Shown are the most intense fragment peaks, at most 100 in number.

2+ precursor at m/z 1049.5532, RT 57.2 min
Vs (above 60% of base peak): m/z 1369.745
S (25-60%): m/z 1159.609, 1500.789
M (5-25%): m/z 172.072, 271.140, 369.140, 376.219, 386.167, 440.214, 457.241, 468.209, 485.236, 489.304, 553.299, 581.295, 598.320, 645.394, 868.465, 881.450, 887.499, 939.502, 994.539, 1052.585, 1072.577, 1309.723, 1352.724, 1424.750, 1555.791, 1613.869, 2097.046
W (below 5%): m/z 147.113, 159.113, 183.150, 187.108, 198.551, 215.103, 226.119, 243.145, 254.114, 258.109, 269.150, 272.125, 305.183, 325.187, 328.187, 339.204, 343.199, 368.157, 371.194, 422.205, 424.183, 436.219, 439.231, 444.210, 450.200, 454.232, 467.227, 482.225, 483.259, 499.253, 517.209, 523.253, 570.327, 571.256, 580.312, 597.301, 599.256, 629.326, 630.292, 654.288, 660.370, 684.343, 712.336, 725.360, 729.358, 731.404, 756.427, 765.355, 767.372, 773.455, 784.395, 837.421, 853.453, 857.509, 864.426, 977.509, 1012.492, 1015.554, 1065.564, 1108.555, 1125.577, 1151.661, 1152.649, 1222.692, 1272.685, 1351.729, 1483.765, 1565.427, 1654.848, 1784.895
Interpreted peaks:
147.113,y1
172.072,b2
187.108,int(VD-28)
215.103,int(VD)
243.145,a3
254.114,b3-17
271.140,b3
272.125,int(GVD)
305.183,y3
328.187,int(DVI)
343.199,int(IASA)
368.157,b4-18
369.140,b4-17
371.194,int(GVDV)
376.219,y4
386.167,b4
457.241,a5
467.227,b5-18
468.209,b5-17
483.259,int(PISGGA)
485.236,b5
489.304,y5
570.327,a6
580.312,y13^2
581.295,b6-17
598.320,b6
645.394,y7
712.336,b7-17
729.358,b7
756.427,y8-17
773.455,y8
887.499,y9
939.502,b9
1015.554,y11
1072.577,y12
1159.609,y13
1272.685,y14
1351.729,y15-18
1352.724,y15-17
1369.745,y15
1483.765,y16-17
1500.789,y16
1613.869,y17
Candidates: {"NGVDVIMPISGGANQGVIASAK": "very strong"}
Mods: none
Mass error: +1.4 ppm
Source protein: BMP family ABC transporter substrate-binding protein (tpn, A0A0B7GZX0)
Location: 222-243
Precursor neutral mass: 2097.092 Da

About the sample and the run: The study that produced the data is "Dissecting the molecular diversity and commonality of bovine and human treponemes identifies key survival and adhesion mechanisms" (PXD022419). Sample conditions: organism: Treponema phagedenis; material: cell pellet. Proteins were cut into peptides with trypsin. Instrument of acquisition: Q Exactive.